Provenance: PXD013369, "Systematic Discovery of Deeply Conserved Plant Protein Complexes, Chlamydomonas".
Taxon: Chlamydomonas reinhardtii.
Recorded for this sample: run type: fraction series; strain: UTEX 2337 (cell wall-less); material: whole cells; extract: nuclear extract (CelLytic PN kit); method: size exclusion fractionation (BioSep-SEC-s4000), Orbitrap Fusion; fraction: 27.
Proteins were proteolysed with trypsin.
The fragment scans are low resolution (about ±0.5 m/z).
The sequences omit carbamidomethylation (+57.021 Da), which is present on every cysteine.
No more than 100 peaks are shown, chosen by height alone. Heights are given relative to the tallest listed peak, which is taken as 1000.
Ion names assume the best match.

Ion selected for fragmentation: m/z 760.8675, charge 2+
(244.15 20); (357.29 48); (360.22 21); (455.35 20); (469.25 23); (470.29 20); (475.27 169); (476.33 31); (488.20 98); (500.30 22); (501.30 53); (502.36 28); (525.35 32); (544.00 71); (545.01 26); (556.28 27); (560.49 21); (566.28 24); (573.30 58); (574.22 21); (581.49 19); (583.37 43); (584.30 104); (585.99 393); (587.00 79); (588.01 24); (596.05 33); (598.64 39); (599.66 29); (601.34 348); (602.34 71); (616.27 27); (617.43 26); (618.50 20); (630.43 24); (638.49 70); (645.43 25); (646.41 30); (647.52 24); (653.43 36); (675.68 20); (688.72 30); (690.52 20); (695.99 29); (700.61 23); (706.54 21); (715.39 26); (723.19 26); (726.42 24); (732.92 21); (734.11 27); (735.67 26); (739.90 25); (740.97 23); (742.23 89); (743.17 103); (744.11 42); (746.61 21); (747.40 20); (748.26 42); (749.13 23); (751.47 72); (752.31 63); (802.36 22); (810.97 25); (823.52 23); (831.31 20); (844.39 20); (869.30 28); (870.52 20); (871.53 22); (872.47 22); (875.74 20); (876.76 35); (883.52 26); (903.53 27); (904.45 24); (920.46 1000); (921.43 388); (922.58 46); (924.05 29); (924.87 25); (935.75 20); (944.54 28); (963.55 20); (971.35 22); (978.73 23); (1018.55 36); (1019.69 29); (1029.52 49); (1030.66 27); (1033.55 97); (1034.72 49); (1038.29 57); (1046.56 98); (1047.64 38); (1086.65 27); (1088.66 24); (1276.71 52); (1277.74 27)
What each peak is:
y4 475.27
y8 920.46
y9 1033.55
y11 1276.71
b4 488.20
b5 601.34
b8 883.52
b9 1046.56
b5-H2O 583.37
b5-NH3 584.30
b7-H2O 751.47
b9-NH3 1029.52
a5 573.30
a9 1018.55
y4 iso1 476.33
b5 iso1 602.34
y8 iso1 921.43
b9-NH3 iso1 1030.66
y9 iso1 1034.72
b9 iso1 1047.64
y11 iso1 1277.74
Rank 1: MIDQLPANYPCAK
P(correct): 0.99
Lower-ranked matches: none
Modifications: only the fixed ones
Formula: C66H105N17O20S2
Precursor error: +2.7 ppm
Bonds covered: 5 of 12
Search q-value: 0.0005
Taxon: Chlamydomonas reinhardtii